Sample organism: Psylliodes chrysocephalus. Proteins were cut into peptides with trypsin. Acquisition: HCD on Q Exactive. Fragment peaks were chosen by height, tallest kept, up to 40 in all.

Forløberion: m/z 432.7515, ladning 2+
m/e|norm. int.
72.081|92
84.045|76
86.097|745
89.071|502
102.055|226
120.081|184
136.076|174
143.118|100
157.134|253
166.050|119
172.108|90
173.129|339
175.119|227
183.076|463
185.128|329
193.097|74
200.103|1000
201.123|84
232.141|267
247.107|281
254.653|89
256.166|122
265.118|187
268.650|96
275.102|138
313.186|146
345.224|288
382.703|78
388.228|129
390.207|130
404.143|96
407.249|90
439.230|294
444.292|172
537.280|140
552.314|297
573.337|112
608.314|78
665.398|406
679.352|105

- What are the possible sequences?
  AQLIYTR (0.95)

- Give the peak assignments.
  84.045 → Imm-Q-17
86.097 → Imm-L/I
136.076 → Imm-Y
172.108 → a2
175.119 → y1
183.076 → b2-17
200.103 → b2
247.107 → YT-18 internal
265.118 → YT internal
313.186 → b3
388.228 → y6-18^2
439.230 → y3
552.314 → y4
665.398 → y5

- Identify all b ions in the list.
  b2 and b3.

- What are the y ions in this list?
  y1, y3, y4 and y5.

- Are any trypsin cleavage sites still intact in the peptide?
  There are none.

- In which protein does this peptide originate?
  40S ribosomal protein S25 (PSYICH_LOCUS11416, A0A9P0D3X4), residues 104 to 110.